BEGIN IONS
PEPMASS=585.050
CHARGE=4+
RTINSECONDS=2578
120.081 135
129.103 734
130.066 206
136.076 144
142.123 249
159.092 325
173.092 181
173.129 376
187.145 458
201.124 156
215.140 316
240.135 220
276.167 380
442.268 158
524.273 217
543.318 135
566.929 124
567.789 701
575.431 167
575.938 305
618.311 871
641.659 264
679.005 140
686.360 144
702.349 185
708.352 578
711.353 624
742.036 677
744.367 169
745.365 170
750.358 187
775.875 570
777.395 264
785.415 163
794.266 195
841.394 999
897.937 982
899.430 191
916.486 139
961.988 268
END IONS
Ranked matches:
1. LTAEKLMEWTSLQNMRETR (confidence 0.99)
Modifications: none
Monoisotopic mass: 2336.1617 Da
Bond coverage: 11 of 18
Taxon: Homo sapiens
Fragment assignments: 841.394: y13++ | 897.937: y14++ | 618.311: y10++ | 567.789: y9++ | 742.036: y18+++ | 711.353: y11++ | 708.352: y17+++ | 775.875: y12++ | 187.145: a2 | 276.167: y2 | 173.129: internal-SL-CO | 159.092: Imm-W | 215.140: b2 | 961.988: y15++ | 641.659: y15+++ | 524.273: y8++ | 702.349: y11-H2O++ | 173.092: internal-TA | 442.268: internal-AEKL | 201.124: internal-SL | 916.486: b8 | 543.318: b5

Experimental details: Material from Homo sapiens was analysed. Proteins were subjected to digestion with trypsin. The data were collected using HCD fragmentation.